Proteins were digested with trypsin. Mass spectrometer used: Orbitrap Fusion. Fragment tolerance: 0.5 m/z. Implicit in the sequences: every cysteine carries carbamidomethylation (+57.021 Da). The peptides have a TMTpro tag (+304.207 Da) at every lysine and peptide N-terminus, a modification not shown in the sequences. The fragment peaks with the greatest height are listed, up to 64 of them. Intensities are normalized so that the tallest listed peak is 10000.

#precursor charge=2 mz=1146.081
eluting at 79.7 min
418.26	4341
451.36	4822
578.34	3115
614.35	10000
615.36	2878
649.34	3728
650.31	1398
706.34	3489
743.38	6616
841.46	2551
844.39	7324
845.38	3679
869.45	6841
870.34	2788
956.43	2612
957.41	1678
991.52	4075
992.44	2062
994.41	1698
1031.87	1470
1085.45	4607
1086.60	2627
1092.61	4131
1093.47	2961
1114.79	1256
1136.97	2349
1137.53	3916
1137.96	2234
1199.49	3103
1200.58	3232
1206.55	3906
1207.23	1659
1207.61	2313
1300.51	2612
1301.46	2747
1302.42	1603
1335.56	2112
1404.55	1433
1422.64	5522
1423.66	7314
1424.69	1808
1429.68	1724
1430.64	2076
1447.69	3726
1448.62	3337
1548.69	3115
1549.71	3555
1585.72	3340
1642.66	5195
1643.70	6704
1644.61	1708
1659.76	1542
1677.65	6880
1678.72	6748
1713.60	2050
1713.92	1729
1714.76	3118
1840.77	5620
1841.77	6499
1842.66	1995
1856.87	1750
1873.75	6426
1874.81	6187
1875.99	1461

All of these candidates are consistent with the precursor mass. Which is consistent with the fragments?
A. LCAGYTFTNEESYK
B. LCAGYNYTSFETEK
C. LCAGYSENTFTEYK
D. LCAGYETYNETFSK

LCAGYSENTFTEYK, listed as C. The matched b and y ions number 14 for A, 13 for B, 26 for C and 12 for D.

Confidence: 99%
Explained peaks:
b1	418.26
y1	451.36
b2	578.34
y2	614.35
y2 iso1	615.36
b3	649.34
b3 iso1	650.31
b4	706.34
y3	743.38
a5	841.46
y4	844.39
y4 iso1	845.38
b5	869.45
b5 iso1	870.34
b6	956.43
b6 iso1	957.41
y5	991.52
y5 iso1	992.44
b7	1085.45
b7 iso1	1086.60
y6	1092.61
y6 iso1	1093.47
p-H2O++	1136.97
b8	1199.49
y7	1206.55
b9	1300.51
y8	1335.56
y9-H2O	1404.55
y9	1422.64
b10-H2O	1429.68
b10-NH3	1430.64
b10	1447.69
b10 iso1	1448.62
b11	1548.69
b11 iso1	1549.71
y10	1585.72
y11	1642.66
b12-H2O	1659.76
b12	1677.65
b12 iso1	1678.72
y12	1713.92
b13	1840.77
b13 iso1	1841.77
y13-NH3	1856.87
y13	1873.75
y13 iso1	1874.81